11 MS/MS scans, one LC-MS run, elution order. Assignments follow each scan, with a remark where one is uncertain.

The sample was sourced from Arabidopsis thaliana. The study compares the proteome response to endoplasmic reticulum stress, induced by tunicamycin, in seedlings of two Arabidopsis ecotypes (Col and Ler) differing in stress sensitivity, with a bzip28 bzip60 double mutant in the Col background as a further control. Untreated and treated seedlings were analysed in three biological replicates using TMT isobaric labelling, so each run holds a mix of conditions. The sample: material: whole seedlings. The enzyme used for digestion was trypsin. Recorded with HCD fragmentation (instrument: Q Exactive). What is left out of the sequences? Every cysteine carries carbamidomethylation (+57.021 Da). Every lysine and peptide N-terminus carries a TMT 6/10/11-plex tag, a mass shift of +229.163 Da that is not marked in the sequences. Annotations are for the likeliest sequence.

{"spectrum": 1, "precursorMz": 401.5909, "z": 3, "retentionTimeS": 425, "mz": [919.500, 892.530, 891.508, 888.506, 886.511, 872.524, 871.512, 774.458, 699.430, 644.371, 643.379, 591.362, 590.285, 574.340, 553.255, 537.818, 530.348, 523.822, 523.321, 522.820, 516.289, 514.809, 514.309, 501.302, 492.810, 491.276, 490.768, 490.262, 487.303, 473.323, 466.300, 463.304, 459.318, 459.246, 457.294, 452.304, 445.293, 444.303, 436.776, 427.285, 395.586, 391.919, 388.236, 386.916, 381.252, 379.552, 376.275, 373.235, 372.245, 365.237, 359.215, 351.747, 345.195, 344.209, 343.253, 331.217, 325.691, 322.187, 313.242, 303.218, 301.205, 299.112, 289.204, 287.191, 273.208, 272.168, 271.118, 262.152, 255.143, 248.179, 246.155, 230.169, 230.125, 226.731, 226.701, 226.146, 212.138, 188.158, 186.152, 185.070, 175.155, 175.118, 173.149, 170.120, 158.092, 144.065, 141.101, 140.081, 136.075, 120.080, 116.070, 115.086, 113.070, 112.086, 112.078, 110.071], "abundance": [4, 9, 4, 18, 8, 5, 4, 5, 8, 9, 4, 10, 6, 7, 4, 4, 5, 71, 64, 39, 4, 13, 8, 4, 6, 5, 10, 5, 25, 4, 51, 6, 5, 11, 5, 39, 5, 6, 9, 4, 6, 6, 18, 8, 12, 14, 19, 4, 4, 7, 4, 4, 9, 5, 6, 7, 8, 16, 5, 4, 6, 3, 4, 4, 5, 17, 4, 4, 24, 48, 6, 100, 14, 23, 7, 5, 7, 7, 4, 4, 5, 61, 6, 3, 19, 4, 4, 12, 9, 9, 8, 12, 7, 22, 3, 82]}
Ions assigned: 175.118 y1 +R; 272.168 y2 +P; 872.524 y6; 436.776 y6(2+); 331.217 b1 +T; 388.236 b2 +G; 487.303 b3 +V; 574.340 b4 +S; 466.300 b5(2+) +K; 514.809 b6(2+) +P; 158.092 y1-17; 255.143 y2-17; 699.430 y4-17; 457.294 b5-18(2+); 303.218 a1; 459.318 a3; 395.586 parent-18(3+); 112.086 imm. R-17; 230.169 intact tag
Top hit: TGVSKPR [good]
Monoisotopic mass: 1201.7549 Da
Cleavages seen: 6 of 6
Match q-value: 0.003
Organism: Arabidopsis thaliana

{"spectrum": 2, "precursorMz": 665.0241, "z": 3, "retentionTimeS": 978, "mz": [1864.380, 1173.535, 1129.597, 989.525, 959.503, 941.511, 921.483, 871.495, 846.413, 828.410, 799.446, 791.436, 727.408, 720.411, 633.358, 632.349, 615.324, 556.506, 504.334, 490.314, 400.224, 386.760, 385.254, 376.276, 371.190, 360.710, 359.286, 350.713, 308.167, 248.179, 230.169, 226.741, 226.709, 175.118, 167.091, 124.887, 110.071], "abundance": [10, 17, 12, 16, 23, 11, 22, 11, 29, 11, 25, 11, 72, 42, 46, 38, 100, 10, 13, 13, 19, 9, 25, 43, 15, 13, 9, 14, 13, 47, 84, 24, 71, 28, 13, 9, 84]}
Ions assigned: 175.118 y1 +R; 727.408 y6; 921.483 y8 +GH; 615.324 b4; 846.413 b7 +SGS; 959.503 b8 +L; 1129.597 b10 +IG; 828.410 b7-18; 308.167 int IGH; 110.071 imm. H; 230.169 intact tag
Top hit: EAANSGSLIGHPVENLR [good]
Monoisotopic mass: 1992.0591 Da
Cleavages seen: 7 of 16
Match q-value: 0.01

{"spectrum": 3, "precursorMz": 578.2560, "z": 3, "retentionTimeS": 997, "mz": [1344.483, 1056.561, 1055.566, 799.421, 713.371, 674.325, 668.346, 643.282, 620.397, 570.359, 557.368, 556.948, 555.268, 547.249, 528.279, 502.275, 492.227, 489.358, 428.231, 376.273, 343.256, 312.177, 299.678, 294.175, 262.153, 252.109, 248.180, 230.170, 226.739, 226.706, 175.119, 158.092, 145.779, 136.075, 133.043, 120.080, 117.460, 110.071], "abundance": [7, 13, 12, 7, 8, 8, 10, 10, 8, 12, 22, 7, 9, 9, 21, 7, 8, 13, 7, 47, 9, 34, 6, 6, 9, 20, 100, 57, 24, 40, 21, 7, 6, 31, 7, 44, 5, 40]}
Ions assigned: none made
Top hit: not identified

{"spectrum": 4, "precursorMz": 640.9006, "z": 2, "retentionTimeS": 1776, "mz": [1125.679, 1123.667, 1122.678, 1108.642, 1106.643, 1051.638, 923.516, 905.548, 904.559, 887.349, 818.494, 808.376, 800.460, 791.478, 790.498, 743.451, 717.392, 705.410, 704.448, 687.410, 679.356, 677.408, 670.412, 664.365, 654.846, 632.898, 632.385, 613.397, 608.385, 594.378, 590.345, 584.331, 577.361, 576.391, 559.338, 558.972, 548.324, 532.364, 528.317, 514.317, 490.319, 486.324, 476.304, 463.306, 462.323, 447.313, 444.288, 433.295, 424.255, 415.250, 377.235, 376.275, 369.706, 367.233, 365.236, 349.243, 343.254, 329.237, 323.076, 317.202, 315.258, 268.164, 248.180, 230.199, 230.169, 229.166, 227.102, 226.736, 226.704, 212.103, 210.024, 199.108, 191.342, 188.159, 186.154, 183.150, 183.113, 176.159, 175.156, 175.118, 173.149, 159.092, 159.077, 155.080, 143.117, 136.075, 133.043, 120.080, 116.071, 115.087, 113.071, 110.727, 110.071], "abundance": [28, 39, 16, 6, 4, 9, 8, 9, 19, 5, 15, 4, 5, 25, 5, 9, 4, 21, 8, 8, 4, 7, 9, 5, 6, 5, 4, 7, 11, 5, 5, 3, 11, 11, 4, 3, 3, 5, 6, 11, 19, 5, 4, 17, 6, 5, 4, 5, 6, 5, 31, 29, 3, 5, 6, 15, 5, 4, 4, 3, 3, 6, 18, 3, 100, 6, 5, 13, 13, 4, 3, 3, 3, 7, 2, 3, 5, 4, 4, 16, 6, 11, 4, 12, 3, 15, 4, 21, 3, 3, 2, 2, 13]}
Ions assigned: 376.275 y1 +K; 463.306 y2 +S; 576.391 y3 +L; 704.448 y4 +Q; 791.478 y5 +S; 904.559 y6 +L; 377.235 b1 +F; 490.319 b2 +L; 577.361 b3 +S; 705.410 b4 +Q; 818.494 b5 +L; 559.338 b3-18; 687.410 b4-18; 349.243 a1; 462.323 a2; 677.408 a4; 790.498 a5; 632.385 parent-17(2+); 120.080 imm. F; 230.169 intact tag; 632.898 parent-17(2+)+i; 905.548 y6+i
Top hit: FLSQLSK [good]
Monoisotopic mass: 1279.7906 Da
Cleavages seen: 6 of 6
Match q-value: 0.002
Organism: Arabidopsis thaliana

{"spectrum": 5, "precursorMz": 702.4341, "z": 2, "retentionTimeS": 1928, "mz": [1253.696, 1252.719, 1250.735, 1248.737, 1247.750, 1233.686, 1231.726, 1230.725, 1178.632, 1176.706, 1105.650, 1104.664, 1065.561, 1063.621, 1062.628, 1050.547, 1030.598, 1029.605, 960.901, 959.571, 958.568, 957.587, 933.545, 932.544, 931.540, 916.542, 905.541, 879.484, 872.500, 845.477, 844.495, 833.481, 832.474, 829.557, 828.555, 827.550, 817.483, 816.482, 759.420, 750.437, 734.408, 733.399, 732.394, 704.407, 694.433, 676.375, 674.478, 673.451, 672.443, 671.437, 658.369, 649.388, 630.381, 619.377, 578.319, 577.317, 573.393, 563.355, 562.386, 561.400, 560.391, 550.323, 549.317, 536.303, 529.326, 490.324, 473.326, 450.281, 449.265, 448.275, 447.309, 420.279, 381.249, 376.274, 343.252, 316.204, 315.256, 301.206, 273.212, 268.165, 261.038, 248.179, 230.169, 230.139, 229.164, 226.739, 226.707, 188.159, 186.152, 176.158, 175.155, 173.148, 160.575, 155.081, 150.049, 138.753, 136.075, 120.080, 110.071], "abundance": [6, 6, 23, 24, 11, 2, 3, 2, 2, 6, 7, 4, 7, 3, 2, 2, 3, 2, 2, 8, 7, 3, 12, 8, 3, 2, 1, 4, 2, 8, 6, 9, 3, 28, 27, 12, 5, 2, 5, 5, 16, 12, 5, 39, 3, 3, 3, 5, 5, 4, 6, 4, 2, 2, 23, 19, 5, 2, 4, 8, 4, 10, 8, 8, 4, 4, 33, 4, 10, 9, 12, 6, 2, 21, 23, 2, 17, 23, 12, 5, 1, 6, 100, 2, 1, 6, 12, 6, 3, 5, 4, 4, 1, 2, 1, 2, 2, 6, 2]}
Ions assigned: 376.274 y1 +K; 447.309 y2 +A; 560.391 y3 +L; 827.550 y6 +PGL; 301.206 b1 +A; 448.275 b2 +F; 577.317 b3 +E; 273.212 a1; 420.279 a2; 549.317 a3; 120.080 imm. F; 230.169 intact tag
Top hit: AFEPGLLAK [good]
Monoisotopic mass: 1402.8590 Da
Cleavages seen: 6 of 8
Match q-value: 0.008

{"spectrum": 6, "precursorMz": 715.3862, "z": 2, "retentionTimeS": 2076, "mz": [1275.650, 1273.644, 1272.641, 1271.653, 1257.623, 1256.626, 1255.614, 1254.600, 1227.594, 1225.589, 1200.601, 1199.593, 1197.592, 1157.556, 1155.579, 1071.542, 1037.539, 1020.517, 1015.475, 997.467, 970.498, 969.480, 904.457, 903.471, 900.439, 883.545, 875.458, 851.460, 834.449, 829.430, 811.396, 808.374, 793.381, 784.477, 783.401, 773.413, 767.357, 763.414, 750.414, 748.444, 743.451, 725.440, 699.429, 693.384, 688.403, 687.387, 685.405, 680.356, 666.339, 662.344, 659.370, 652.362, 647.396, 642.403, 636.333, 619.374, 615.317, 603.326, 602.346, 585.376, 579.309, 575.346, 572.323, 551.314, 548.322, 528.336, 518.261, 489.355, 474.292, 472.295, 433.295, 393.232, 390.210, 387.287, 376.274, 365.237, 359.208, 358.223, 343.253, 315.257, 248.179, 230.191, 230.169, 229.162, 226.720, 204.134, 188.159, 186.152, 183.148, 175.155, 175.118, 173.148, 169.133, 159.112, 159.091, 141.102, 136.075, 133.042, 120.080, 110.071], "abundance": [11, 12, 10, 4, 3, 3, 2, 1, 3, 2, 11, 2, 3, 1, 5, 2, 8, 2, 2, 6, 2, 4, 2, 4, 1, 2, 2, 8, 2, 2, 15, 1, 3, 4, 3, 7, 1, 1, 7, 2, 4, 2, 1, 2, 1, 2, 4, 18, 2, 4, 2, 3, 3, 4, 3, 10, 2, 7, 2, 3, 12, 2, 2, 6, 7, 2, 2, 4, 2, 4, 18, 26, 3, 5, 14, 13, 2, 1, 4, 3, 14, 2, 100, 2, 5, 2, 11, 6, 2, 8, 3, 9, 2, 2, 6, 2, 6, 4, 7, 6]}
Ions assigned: none made
Top hit: unassigned

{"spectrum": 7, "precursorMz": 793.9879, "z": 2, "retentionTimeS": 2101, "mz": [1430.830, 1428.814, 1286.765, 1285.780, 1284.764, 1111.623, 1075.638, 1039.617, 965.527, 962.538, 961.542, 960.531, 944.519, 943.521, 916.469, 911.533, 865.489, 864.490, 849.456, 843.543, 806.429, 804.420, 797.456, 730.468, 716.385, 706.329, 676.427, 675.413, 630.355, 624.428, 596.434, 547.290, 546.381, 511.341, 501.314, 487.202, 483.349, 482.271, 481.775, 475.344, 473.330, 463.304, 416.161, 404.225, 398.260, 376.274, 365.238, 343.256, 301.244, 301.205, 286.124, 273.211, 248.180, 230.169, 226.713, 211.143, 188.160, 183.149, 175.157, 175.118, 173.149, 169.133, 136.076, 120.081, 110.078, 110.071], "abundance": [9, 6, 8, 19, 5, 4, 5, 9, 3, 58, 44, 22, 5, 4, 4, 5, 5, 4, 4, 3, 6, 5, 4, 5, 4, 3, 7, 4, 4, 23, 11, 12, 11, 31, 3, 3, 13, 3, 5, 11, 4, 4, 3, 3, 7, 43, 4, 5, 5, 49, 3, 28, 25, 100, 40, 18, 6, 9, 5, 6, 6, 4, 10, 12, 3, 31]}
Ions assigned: none made
Top hit: unassigned

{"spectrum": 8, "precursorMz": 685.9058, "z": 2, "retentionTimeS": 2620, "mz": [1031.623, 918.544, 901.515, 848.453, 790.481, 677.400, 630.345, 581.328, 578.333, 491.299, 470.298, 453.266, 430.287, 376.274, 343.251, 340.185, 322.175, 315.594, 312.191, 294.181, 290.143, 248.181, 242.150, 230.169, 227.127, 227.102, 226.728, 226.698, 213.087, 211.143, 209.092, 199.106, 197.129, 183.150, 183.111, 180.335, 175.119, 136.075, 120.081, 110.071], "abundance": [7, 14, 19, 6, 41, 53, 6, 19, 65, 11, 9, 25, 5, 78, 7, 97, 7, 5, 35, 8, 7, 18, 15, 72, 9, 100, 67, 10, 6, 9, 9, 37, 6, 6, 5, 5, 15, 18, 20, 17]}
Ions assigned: none made
Top hit: unknown

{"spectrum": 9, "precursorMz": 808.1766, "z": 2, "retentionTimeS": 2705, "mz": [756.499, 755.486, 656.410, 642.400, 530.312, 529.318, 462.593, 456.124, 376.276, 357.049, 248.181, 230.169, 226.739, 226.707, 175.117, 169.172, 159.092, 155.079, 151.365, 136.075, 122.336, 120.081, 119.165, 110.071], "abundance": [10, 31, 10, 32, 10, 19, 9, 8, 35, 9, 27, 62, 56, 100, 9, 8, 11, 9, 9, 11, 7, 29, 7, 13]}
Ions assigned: none made
Top hit: unknown

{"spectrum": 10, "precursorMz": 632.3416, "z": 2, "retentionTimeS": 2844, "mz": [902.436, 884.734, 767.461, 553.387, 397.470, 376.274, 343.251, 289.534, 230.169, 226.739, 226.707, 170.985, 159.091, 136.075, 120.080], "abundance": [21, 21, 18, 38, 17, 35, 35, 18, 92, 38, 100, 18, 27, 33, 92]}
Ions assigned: none made
Top hit: no reliable match

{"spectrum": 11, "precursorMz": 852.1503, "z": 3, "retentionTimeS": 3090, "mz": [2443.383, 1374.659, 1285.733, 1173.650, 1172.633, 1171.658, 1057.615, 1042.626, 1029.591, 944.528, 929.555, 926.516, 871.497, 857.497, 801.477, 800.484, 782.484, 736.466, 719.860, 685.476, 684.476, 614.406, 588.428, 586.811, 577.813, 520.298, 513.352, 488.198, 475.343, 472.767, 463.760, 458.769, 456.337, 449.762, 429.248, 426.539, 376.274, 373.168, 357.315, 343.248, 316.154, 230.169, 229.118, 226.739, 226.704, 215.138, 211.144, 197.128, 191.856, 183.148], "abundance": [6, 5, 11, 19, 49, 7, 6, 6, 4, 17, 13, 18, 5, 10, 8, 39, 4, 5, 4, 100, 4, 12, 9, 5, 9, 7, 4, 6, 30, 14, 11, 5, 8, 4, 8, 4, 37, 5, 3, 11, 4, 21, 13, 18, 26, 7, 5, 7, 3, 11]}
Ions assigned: none made
Top hit: unassigned